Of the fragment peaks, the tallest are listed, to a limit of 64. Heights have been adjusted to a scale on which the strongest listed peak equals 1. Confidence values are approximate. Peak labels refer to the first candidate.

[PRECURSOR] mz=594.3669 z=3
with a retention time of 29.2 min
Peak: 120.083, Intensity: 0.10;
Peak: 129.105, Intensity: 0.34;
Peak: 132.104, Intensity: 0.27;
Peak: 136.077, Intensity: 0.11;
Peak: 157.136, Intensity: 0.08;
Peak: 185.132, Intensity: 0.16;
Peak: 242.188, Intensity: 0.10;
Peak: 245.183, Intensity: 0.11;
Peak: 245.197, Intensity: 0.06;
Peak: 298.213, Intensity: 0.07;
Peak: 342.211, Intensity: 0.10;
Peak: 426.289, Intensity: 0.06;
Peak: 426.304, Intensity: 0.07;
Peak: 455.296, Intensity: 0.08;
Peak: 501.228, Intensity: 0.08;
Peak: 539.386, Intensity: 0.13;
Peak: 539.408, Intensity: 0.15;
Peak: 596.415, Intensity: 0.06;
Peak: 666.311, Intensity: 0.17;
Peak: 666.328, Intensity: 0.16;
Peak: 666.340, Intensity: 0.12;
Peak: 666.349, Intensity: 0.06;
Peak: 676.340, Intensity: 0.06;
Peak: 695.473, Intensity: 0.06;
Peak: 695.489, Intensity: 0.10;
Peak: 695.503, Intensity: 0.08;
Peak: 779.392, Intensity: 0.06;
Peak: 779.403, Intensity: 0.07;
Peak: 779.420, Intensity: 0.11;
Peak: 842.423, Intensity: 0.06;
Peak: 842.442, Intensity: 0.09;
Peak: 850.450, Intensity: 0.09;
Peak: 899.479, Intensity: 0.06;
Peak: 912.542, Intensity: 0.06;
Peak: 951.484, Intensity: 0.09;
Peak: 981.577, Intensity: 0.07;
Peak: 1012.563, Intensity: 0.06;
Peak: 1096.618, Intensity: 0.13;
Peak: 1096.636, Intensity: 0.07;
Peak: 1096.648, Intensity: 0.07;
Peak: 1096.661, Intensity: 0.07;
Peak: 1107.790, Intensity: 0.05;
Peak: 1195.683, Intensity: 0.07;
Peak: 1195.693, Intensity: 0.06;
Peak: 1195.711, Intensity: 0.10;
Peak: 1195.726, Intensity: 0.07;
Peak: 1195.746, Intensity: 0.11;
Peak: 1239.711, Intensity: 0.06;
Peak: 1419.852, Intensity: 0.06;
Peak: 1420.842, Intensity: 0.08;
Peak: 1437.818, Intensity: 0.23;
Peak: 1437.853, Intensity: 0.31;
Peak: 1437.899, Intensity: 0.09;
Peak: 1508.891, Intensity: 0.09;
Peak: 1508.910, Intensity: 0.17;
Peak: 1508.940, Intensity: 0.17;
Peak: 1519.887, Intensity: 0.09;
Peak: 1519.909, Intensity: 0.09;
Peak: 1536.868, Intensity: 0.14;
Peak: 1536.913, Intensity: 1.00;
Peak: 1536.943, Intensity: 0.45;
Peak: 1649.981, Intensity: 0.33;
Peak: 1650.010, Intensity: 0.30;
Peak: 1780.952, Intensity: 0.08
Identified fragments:
* 132.10 = y1 +I
* 245.18 = y2 +I
* 185.13 = b2 +IA
* 298.21 = b3 +L
* 426.30 = b4 +K
* 539.39 = b5 +L
* 596.42 = b6 +G
* 695.49 = b7 +V
* 1096.64 = b11
* 1195.71 = b12 +V
* 1437.85 = b14 +KN
* 1536.91 = b15 +V
* 1649.98 = b16 +I
* 1419.85 = b14-H2O
* 1420.84 = b14-NH3
* 1519.89 = b15-NH3
* 157.14 = a2
* 1508.91 = a15
* 455.30 = int KNVI
ID: IALKLGVTANDVKNVII (confidence 99%)
Formula: C81H145N21O23 | Monoisotopic mass: 1780.0822 Da | Share of listed intensity explained: 41% | Bond coverage: 11 of 16 | From protein: Malate dehydrogenase, cytoplasmic (MDH1, P40925) | Position in protein: 167-183 | Organism: Homo sapiens | Observed mass: 1780.079 Da | Residues whose order the peaks leave open: I1-A2, T8-D11, K13-N14

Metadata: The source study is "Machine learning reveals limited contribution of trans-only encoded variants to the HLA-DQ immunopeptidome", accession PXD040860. Organism of origin: Homo sapiens. Recorded for this sample: run type: fraction series; strain: IHW09090; material: HLA-homozygous B lymphoblastoid cells; medium: RPMI with 15% fetal bovine serum and sodium pyruvate; extract: HLA-DQ-bound peptides (SPVL3 antibody affinity eluate); fraction: RP-HPLC fraction 24. Digestion: none; peptides measured without protease treatment. Spectra from TripleTOF 5600.